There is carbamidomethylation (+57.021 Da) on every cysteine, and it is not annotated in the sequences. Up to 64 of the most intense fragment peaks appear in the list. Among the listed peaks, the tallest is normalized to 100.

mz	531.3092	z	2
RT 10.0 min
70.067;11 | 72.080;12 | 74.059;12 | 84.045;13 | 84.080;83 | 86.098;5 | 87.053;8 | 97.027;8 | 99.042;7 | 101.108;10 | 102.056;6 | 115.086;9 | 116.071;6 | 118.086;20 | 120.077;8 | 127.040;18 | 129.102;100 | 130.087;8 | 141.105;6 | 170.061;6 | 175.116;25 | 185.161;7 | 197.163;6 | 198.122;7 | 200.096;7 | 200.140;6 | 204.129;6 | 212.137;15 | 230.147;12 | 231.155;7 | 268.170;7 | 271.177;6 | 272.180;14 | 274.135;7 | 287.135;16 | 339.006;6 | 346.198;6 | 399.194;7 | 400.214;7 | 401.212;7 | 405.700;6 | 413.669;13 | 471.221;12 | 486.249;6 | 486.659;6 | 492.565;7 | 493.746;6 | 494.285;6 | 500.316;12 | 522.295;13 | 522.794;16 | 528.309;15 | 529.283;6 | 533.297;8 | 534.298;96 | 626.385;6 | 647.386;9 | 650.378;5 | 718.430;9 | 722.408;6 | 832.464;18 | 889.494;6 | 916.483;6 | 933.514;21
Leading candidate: KTNAIPYVR
Estimated probability: 0.99
Theoretical neutral mass: 1060.6029 Da; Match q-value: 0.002; Observed mass: 1060.604 Da; Order not shown by the fragments: P6-V8
Identified fragments:
70.067;11 = Imm-P | 72.080;12 = Imm-V | 74.059;12 = Imm-T | 84.045;13 = unassigned | 84.080;83 = Imm-K-NH3 | 86.098;5 = Imm-L/I | 87.053;8 = Imm-N | 97.027;8 = unassigned | 99.042;7 = unassigned | 101.108;10 = a1 | 102.056;6 = unassigned | 115.086;9 = unassigned | 116.071;6 = unassigned | 118.086;20 = unassigned | 120.077;8 = unassigned | 127.040;18 = unassigned | 129.102;100 = unassigned | 130.087;8 = unassigned | 141.105;6 = unassigned | 170.061;6 = unassigned | 175.116;25 = y1 | 185.161;7 = unassigned | 197.163;6 = unassigned | 198.122;7 = unassigned | 200.096;7 = unassigned | 200.140;6 = unassigned | 204.129;6 = unassigned | 212.137;15 = b2-H2O | 230.147;12 = b2 | 231.155;7 = unassigned | 268.170;7 = unassigned | 271.177;6 = unassigned | 272.180;14 = unassigned | 274.135;7 = unassigned | 287.135;16 = int(TNA) | 339.006;6 = unassigned | 346.198;6 = unassigned | 399.194;7 = unassigned | 400.214;7 = int(TNAI) | 401.212;7 = unassigned | 405.700;6 = unassigned | 413.669;13 = unassigned | 471.221;12 = unassigned | 486.249;6 = unassigned | 486.659;6 = unassigned | 492.565;7 = unassigned | 493.746;6 = unassigned | 494.285;6 = unassigned | 500.316;12 = a5 | 522.295;13 = p-H2O++ | 522.794;16 = p-NH3++ | 528.309;15 = b5 | 529.283;6 = unassigned | 533.297;8 = unassigned | 534.298;96 = y4 | 626.385;6 = unassigned | 647.386;9 = y5 | 650.378;5 = unassigned | 718.430;9 = y6 | 722.408;6 = unassigned | 832.464;18 = y7 | 889.494;6 = unassigned | 916.483;6 = y8-NH3 | 933.514;21 = y8

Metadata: The material is from Capra hircus. Sample conditions: strain: Murciano-Granadina; material: mature milk whey; time: full lactation; method: reversed-phase LC-MS/MS, positive mode, Q-TOF. The peptides result from digestion with trypsin.